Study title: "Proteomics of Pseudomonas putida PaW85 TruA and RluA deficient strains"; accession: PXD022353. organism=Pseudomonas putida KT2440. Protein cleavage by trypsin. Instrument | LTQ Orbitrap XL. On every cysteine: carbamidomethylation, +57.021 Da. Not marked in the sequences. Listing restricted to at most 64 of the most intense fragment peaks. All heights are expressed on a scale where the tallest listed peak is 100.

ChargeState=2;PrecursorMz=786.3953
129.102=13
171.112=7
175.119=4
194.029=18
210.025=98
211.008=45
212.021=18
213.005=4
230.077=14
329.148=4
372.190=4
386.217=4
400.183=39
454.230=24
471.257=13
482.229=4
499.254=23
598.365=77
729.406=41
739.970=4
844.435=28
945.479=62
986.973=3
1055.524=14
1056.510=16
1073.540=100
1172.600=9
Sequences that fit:
1. VADNVQTDMPGGVIR (confidence 75%)
2. VADNVQTDMPGGVLR (confidence 25%)
Leucine and isoleucine cannot be told apart here.
Annotation under the best match:
1073.540,y10
598.365,y6
945.479,y9
729.406,y7
400.183,b4
844.435,y8
499.254,b5
1056.510,y10-NH3
230.077,int DN
1055.524,y10-H2O
471.257,a5
1172.600,y11
171.112,b2
482.229,b5-NH3
175.119,y1
329.148,int DNV
372.190,a4